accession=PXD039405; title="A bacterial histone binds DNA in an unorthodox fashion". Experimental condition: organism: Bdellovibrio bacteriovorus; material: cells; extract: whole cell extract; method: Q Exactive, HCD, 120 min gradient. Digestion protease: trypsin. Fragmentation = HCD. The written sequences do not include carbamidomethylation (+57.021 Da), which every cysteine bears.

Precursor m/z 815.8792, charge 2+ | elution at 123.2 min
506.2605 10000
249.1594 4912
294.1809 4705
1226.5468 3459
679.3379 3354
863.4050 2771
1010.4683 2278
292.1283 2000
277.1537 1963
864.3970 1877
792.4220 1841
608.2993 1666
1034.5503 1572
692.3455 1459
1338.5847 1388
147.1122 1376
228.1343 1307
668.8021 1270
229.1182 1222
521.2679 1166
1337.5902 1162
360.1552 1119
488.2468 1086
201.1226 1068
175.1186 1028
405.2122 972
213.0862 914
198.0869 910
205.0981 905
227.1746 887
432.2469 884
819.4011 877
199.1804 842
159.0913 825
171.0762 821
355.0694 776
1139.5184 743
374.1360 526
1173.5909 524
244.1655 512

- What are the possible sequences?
  1. IYQSEFGNWPDFK: 99%

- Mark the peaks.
  147.1122 y1, 159.0913 imm W, 205.0981 internal FG, 213.0862 internal PD, 249.1594 a2, 277.1537 b2, 292.1283 internal YQ, 294.1809 y2, 360.1552 internal PDF, 405.2122 b3, 488.2468 y4-18, 506.2605 y4, 668.8021 y11-18(2+), 692.3455 y5, 863.4050 y7, 1010.4683 y8, 1139.5184 y9, 1226.5468 y10, 1337.5902 b11, 1338.5847 b11+i

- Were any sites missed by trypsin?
  Count: 0.